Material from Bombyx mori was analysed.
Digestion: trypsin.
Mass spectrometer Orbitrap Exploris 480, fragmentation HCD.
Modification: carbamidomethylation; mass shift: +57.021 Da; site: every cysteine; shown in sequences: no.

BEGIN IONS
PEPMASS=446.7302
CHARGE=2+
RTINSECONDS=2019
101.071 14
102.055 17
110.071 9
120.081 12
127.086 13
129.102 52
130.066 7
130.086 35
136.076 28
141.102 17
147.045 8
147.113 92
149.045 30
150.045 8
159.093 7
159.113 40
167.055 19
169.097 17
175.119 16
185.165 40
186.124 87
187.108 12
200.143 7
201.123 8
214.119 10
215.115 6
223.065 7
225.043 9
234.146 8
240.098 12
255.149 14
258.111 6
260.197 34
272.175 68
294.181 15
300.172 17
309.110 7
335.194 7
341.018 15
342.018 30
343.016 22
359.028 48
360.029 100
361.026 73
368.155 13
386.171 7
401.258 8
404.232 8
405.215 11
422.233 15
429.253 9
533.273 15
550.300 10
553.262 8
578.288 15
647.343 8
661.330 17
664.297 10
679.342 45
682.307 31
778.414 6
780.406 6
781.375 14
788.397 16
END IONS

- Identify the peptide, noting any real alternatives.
  NVEQQFK
Confidence: confident, 99%

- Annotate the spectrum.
  101.071 [imm. Q]; 102.055 [imm. E]; 120.081 [imm. F]; 129.102 [y1-H2O]; 130.086 [y1-NH3]; 147.113 [y1]; 186.124 [a2]; 214.119 [b2]; 294.181 [y2]; 404.232 [y3-H2O]; 405.215 [y3-NH3]; 422.233 [y3]; 533.273 [y4-NH3]; 550.300 [y4]; 661.330 [y5-H2O]; 679.342 [y5]; 778.414 [y6]

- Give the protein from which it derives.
  DNA replication licensing factor MCM6 (A0A8R2MAK1), residues 166 to 172.

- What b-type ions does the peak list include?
  b2.

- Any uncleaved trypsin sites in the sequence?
  No missed sites.